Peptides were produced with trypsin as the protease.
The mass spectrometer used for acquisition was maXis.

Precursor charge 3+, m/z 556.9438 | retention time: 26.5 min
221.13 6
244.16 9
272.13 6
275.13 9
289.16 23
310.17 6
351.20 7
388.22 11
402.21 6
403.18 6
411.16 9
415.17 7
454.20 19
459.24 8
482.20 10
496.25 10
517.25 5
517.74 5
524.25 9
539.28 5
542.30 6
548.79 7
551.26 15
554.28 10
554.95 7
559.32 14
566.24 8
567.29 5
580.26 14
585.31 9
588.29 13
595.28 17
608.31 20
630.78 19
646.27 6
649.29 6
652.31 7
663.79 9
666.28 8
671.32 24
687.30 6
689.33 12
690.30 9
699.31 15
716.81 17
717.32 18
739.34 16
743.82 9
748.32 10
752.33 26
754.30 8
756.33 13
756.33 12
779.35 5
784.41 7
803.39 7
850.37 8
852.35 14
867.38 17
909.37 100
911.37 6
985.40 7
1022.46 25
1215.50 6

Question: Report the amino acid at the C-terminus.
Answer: K, lysine.

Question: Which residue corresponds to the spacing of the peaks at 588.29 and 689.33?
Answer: The step is 101.04; threonine (T) has residue mass 101.05 and matches it.

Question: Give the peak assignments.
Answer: y2+ = 244.16 | y4+ = 388.22 | b4+ = 459.24 | p-NH3+++ = 551.26 | b5+ = 588.29 | y6+ = 608.31 | b6-H2O+ = 671.32 | b6+ = 689.33 | y7+ = 739.34 | b7-H2O+ = 784.41 | y8-NH3+ = 850.37

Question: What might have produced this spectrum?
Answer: HHLAETIQMGYGSPK (99%)